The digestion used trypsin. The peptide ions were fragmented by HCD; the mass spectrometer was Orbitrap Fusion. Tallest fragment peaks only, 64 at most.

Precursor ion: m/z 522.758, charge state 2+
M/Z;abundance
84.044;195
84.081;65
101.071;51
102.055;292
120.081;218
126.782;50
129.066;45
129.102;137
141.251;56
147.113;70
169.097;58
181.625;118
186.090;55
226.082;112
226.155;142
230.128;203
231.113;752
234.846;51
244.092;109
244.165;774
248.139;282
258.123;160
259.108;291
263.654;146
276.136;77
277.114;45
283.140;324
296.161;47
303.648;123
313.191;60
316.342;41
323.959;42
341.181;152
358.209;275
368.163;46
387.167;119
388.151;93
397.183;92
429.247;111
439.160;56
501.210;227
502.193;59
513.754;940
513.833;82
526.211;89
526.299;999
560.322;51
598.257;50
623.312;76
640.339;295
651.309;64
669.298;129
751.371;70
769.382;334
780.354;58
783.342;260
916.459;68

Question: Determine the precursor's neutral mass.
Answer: 1043.501 Da, calculated as (m/z − 1.00728) × 2.

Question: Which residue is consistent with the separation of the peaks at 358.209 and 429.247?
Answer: The gap equals 71.038 and corresponds to alanine (A), which has a residue mass of 71.037.

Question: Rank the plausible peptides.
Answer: {"QFENPANPK": "99%"}

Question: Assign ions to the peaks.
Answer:
immonium E-H2O: 84.044
immonium K-NH3: 84.081
a(1): 101.071
immonium E: 102.055
immonium F: 120.081
y(1)-H2O: 129.102
y(1): 147.113
PA internal: 169.097
EN-H2O internal: 226.082
y(2)-H2O: 226.155
EN internal: 244.092
y(2): 244.165
a(2): 248.139
b(2)-H2O: 258.123
b(2)-NH3: 259.108
y(5)++: 263.654
b(2): 276.136
NPA internal: 283.140
y(3)-NH3: 341.181
y(3): 358.209
b(3)-H2O: 387.167
b(3)-NH3: 388.151
NPAN internal: 397.183
y(4): 429.247
b(4)-H2O: 501.210
b(4)-NH3: 502.193
precursor-H2O++: 513.754
y(5): 526.299
b(5)-H2O: 598.257
y(6)-NH3: 623.312
y(6): 640.339
b(6)-H2O: 669.298
y(7)-H2O: 751.371
y(7): 769.382
b(7)-H2O: 783.342
y(8): 916.459

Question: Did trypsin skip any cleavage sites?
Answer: The peptide contains none.

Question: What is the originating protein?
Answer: Cysteine synthase 1 (OASA1, P47998), residues 147 to 155; it is shared, with other genes numbering 5.

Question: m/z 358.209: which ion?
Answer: For m/z 358.209, the assignment is y(3): the last 3 residues (NPK), charge 1+.

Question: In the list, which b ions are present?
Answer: b2.